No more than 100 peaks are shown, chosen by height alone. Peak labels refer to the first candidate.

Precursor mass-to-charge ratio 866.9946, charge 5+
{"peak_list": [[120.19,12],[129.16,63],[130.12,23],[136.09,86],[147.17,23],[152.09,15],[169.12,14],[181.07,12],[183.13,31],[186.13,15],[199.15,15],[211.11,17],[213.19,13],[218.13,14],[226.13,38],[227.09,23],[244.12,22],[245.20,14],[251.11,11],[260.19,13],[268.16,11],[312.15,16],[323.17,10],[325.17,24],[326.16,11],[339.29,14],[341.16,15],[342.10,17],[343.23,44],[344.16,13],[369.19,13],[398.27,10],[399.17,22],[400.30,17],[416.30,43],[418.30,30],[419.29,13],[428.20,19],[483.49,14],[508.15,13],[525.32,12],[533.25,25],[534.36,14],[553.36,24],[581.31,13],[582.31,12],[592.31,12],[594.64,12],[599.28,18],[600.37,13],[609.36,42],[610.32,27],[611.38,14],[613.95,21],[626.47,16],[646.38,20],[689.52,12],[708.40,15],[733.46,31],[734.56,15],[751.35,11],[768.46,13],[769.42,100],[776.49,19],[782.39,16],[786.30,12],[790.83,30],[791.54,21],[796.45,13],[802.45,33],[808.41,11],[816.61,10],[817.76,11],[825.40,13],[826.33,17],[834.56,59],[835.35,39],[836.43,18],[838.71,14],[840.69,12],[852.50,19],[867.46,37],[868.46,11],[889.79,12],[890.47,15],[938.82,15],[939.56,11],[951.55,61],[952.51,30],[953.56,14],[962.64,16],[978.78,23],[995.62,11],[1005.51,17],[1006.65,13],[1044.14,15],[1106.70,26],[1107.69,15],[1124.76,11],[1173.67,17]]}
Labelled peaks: 120.19 (imm F), 129.16 (y(1)-H2O+), 136.09 (imm Y), 147.17 (y(1)+), 226.13 (b(2)-H2O+), 244.12 (b(2)+), 260.19 (y(2)+), 343.23 (b(3)+), 418.30 (y(4)+), 533.25 (y(5)+), 553.36 (b(5)+), 646.38 (y(6)+), 733.46 (y(7)+), 734.56 (y(7)+ isotope), 834.56 (y(8)+), 951.55 (b(9)+), 952.51 (b(9)+ isotope), 962.64 (y(9)+), 1106.70 (y(11)+), 1107.69 (y(11)+ isotope)
Potential peptides: {"KDVPLGPEDPKEEDGSFDYS(+79.97)DEDNKPLQGSQTSLDGTIK": 0.40, "KDVPLGPEDPKEEDGSFDY(+79.97)SDEDNKPLQGSQTSLDGTIK": 0.30, "KDVPLGPEDPKEEDGS(+79.97)FDYSDEDNKPLQGSQTSLDGTIK": 0.20, "KDVPLGPEDPKEEDGSFDYSDEDNKPLQGS(+79.97)QTSLDGTIK": 0.05}
Protein: Neurofascin (Nfasc, Q810U3) | Organism: Mus musculus | Measured neutral mass: 4329.937 Da

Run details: The sample material stems from Mus musculus. Instrument = Orbitrap Fusion Lumos. The fragment scans are low resolution (about ±0.5 m/z).